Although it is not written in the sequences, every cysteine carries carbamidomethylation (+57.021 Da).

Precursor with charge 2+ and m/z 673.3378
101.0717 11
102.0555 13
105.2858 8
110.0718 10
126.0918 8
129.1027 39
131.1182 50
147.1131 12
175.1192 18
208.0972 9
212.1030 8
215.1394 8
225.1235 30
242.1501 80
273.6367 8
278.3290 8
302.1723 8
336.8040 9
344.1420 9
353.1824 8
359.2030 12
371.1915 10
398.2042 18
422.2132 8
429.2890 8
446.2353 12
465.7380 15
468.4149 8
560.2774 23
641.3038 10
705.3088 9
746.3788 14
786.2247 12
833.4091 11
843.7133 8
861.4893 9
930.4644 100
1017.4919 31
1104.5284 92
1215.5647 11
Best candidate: LQSSPSSVNSPSR
ID confidence: high
Modifications: none
Calculated monoisotopic mass: 1344.6634 Da
Mass error: -1.7 ppm
Cleavages seen: 9 of 12
Protein match: Dystrobrevin (dtnba, A0A671VB28)
Location: 369-381
Protein's organism: Sparus aurata
Order not fixed by the main ion series: L1-Q2, S7-V8, P11-S12
Explained peaks: 101.0717 (imm. Q) | 175.1192 (y1) | 225.1235 (b2-NH3) | 242.1501 (b2) | 359.2030 (y3) | 371.1915 (internal PSSV) | 398.2042 (b4-H2O) | 446.2353 (y4) | 465.7380 (y9 2+) | 560.2774 (y5) | 746.3788 (y7) | 833.4091 (y8) | 930.4644 (y9) | 1017.4919 (y10) | 1104.5284 (y11) | 1215.5647 (y12-NH3)

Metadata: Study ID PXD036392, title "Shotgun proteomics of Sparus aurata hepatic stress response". Organism of origin: Sparus aurata. Sample conditions: material: liver; trial: hypoxia; time: 48 h. The proteins were cleaved with trypsin. Instrument: Q Exactive.